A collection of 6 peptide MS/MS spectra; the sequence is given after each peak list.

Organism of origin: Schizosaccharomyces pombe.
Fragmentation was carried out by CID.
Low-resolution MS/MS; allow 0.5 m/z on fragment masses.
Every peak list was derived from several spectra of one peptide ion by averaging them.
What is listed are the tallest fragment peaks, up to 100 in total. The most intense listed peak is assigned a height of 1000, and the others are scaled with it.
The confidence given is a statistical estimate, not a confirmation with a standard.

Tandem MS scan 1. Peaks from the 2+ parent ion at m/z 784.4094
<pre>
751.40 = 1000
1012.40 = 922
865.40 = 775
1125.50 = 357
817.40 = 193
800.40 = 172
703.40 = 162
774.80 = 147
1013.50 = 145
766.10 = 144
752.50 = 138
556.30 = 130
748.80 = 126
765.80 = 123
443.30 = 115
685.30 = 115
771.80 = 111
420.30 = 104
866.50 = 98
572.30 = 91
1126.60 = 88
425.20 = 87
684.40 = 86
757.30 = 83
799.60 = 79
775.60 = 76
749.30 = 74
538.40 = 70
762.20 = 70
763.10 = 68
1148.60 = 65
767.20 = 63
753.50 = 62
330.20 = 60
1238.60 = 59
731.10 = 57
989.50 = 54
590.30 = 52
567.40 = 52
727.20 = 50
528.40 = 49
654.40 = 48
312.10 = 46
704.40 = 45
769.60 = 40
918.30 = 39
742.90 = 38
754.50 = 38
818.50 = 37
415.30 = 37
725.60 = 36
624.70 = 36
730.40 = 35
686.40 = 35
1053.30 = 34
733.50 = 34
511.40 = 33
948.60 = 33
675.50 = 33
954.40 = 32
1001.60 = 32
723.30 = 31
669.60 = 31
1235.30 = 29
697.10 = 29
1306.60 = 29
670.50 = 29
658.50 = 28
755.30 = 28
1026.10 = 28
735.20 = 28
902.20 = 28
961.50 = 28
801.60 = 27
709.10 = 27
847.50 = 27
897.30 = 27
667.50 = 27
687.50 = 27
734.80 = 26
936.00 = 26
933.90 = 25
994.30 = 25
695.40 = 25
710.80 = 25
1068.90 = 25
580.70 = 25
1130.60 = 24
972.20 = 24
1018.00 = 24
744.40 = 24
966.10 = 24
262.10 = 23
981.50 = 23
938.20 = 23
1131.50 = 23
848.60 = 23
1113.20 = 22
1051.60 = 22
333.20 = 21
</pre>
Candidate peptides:
#1 ISEILFNPSFSASR: almost certain
Modified residues: none; Molecular formula: C71H110N18O22; Bonds covered: 11 of 13; Taxon: Schizosaccharomyces pombe
Matched peaks: y2 = 262.10, b3-H2O = 312.10, b3 = 330.20, y3 = 333.20, a4 = 415.30, y4 = 420.30, b4-H2O = 425.20, b4 = 443.30, a5 = 528.40, b5-H2O = 538.40, b5 = 556.30, y5 = 567.40, y6 = 654.40, y12++ = 684.40, b6-H2O = 685.30, b6 = 703.40, b6 13C = 704.40, y7 = 751.40, y7 13C = 752.50, b7-NH3 = 800.40, b7-NH3 13C = 801.60, b7 = 817.40, b7 13C = 818.50, y8 = 865.40, y8 13C = 866.50, b9 = 1001.60, y9 = 1012.40, y9 13C = 1013.50, y10 = 1125.50, y10 13C = 1126.60, b10-H2O = 1130.60, b10 = 1148.60, y11 = 1238.60, b12 = 1306.60

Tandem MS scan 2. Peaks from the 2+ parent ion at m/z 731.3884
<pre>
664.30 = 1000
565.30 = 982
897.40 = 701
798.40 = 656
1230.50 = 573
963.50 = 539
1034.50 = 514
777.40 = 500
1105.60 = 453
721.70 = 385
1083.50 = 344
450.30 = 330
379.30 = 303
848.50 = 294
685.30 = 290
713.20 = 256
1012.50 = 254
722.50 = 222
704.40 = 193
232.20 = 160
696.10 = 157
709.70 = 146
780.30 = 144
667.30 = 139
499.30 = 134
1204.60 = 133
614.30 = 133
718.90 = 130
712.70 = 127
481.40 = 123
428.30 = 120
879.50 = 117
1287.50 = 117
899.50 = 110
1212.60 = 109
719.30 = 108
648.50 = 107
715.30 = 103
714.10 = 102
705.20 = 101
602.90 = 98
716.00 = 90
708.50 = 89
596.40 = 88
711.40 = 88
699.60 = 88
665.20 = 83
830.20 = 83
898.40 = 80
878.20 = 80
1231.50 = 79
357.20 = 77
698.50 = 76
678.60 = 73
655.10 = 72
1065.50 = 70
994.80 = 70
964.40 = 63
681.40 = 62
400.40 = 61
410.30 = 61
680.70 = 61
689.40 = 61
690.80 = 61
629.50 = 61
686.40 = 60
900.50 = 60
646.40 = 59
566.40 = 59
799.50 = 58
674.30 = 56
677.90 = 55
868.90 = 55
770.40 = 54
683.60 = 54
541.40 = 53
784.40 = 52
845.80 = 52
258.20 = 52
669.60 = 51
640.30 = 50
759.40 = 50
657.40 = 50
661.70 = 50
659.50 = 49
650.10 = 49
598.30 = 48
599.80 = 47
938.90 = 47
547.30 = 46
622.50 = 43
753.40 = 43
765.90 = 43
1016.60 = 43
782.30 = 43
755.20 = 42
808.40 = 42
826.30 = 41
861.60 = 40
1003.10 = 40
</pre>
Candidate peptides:
#1 SGIVAADAIVDAFGR: almost certain
Modified residues: none; Molecular formula: C64H104N18O21; Bonds covered: 12 of 14; Taxon: Schizosaccharomyces pombe
Matched peaks: y2 = 232.20, b3 = 258.20, b4 = 357.20, y3 = 379.30, b5-H2O = 410.30, b5 = 428.30, y4 = 450.30, b6-H2O = 481.40, b6 = 499.30, y5-H2O = 547.30, y5 = 565.30, y5 13C = 566.40, y12++ = 602.90, b7 = 614.30, y6-H2O = 646.40, y6 = 664.30, y6 13C = 665.20, b8-H2O = 667.30, b8 = 685.30, b8 13C = 686.40, y7-H2O = 759.40, a9 = 770.40, y7 = 777.40, b9 = 798.40, b9 13C = 799.50, y8 = 848.50, b10-H2O = 879.50, b10 = 897.40, b10 13C = 898.40, y9 = 963.50, y9 13C = 964.40, b11 = 1012.50, y10 = 1034.50, b12-H2O = 1065.50, b12 = 1083.50, y11 = 1105.60, y12 = 1204.60, b13-H2O = 1212.60, b13 = 1230.50, b13 13C = 1231.50, b14 = 1287.50

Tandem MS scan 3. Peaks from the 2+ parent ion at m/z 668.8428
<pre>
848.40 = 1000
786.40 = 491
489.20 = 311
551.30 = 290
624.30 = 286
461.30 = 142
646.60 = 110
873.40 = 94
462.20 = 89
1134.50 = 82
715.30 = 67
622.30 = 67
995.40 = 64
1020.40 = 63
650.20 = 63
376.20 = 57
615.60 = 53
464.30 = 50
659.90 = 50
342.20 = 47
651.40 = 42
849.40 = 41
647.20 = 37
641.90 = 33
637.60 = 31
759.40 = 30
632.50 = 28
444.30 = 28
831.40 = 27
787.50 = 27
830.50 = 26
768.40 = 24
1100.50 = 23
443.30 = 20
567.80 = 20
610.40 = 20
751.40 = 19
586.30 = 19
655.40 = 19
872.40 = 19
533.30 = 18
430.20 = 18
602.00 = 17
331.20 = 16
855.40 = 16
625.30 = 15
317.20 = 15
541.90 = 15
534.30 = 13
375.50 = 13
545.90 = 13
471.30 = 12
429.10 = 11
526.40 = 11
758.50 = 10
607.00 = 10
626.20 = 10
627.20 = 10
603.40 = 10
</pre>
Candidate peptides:
#1 LDLFPEASFNLA: almost certain
Modified residues: none; Molecular formula: C63H93N13O19; Bonds covered: 7 of 11
Matched peaks: y3 = 317.20, b3 = 342.20, a4 = 461.30, y4 = 464.30, b4 = 489.20, y5 = 551.30, y6 = 622.30, precursor-H2O++ = 659.90, b6 = 715.30, b7-H2O = 768.40, b7 = 786.40, b7 13C = 787.50, y8-H2O = 830.50, y8-NH3 = 831.40, y8 = 848.40, y8 13C = 849.40, b8 = 873.40, y9 = 995.40, b9 = 1020.40, b10 = 1134.50

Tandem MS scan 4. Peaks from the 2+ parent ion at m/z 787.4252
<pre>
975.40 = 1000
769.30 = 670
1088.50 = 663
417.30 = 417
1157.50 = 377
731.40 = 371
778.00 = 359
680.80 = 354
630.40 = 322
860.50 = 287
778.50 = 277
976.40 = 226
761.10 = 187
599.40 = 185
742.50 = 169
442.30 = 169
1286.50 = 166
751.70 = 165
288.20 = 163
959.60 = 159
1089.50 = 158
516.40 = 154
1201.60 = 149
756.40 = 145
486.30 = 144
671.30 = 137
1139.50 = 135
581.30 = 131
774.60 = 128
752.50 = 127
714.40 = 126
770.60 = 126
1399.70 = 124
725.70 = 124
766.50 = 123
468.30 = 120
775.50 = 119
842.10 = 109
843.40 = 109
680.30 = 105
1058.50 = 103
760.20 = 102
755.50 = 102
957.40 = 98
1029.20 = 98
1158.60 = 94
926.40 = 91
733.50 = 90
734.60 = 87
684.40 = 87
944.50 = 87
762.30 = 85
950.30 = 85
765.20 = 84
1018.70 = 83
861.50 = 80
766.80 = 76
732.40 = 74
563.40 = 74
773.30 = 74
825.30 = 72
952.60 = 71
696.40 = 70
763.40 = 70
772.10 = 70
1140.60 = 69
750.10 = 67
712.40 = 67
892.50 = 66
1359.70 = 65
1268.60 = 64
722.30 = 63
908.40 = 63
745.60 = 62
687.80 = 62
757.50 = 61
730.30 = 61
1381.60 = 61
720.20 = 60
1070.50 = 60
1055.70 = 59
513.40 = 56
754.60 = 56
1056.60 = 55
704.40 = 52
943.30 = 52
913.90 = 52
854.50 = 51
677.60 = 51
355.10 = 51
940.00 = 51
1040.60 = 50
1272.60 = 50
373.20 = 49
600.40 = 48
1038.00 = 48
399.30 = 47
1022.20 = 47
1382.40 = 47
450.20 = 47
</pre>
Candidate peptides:
#1 ITSALLDETNVELR: almost certain
Modified residues: none; Molecular formula: C67H116N18O25; Bonds covered: 12 of 13; Taxon: Schizosaccharomyces pombe
Matched peaks: y2 = 288.20, b4-H2O = 355.10, b4 = 373.20, y3-H2O = 399.30, y3 = 417.30, b5-H2O = 468.30, b5 = 486.30, y4 = 516.40, b6-H2O = 581.30, b6 = 599.40, b6 13C = 600.40, y5 = 630.40, y12++ = 680.80, b7-H2O = 696.40, b7 = 714.40, y6 = 731.40, y6 13C = 732.40, precursor-H2O++ = 778.00, b8-H2O = 825.30, b8 = 843.40, y7 = 860.50, y7 13C = 861.50, b9-H2O = 926.40, b9 = 944.50, y8-H2O = 957.40, y8 = 975.40, y8 13C = 976.40, b10-H2O = 1040.60, b10 = 1058.50, y9-H2O = 1070.50, y9 = 1088.50, y9 13C = 1089.50, b11-H2O = 1139.50, b11 = 1157.50, b11 13C = 1158.60, y10 = 1201.60, b12-H2O = 1268.60, y11 = 1272.60, b12 = 1286.50, y12 = 1359.70, b13-H2O = 1381.60, b13-H2O 13C = 1382.40, b13 = 1399.70

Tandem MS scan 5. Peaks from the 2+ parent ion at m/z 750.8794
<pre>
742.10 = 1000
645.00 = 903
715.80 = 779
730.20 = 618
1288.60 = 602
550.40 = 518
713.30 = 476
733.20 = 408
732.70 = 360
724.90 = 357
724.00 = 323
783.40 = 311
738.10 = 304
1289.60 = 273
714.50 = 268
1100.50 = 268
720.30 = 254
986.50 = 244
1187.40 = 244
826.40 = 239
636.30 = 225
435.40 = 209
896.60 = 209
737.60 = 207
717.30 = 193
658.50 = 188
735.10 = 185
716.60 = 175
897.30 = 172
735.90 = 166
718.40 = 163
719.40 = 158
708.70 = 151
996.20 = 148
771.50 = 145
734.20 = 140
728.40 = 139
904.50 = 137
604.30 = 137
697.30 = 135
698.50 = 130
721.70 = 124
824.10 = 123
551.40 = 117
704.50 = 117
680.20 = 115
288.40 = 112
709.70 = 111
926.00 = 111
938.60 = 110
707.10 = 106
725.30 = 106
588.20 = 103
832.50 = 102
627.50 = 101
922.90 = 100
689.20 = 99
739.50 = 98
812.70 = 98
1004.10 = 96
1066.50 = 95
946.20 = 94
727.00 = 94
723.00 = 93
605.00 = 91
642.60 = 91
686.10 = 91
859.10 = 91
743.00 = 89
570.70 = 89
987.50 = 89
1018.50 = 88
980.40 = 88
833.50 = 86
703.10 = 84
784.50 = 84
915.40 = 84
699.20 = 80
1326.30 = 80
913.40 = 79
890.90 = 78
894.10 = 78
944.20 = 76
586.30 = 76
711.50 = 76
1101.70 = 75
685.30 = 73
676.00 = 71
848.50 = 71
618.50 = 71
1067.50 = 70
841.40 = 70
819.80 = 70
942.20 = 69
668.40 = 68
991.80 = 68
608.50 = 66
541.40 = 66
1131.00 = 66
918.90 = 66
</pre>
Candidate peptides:
#1 IVTSNC(+57.02)LYDFLR: almost certain
Modified residues: carbamidomethylation on C6; Molecular formula: C67H105N17O20S; Bonds covered: 8 of 11; Taxon: Schizosaccharomyces pombe
Matched peaks: y3 = 435.40, y4 = 550.40, y4 13C = 551.40, y10++ = 645.00, y11-H2O++ = 685.30, y5 = 713.30, precursor-H2O++ = 742.10, y6 = 826.40, y7 = 986.50, y7 13C = 987.50, b9 = 1066.50, b9 13C = 1067.50, y8 = 1100.50, y8 13C = 1101.70, y9 = 1187.40, y10 = 1288.60, y10 13C = 1289.60

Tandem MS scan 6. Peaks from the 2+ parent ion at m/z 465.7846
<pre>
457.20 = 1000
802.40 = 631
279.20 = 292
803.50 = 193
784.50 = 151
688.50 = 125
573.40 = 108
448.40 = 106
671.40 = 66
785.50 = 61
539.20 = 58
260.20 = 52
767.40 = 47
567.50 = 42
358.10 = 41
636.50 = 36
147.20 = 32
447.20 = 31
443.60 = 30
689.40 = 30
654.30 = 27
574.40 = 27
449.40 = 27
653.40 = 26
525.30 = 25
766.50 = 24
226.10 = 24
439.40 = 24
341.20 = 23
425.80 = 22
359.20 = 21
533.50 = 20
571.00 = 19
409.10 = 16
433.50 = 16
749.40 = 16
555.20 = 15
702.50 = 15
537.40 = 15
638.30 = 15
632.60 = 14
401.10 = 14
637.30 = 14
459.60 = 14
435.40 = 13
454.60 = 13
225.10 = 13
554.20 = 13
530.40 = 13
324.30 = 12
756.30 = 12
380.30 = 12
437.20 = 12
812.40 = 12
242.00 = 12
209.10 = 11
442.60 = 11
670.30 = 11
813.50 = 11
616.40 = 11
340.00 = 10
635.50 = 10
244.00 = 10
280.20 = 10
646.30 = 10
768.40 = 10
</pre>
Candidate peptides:
#1 KNDLTVLK: almost certain
Modified residues: none; Molecular formula: C41H75N11O13; Bonds covered: 5 of 7; Taxon: Schizosaccharomyces pombe
Matched peaks: y1 = 147.20, b2-NH3 = 226.10, y2 = 260.20, b3-NH3 = 341.20, b3 = 358.10, precursor-H2O++ = 457.20, y5 = 573.40, y5 13C = 574.40, b6-H2O = 653.40, b6-NH3 = 654.30, y6 = 688.50, y6 13C = 689.40, b7-H2O = 766.50, b7-NH3 = 767.40, b7-NH3 13C = 768.40, b7 = 784.50, y7 = 802.40, y7 13C = 803.50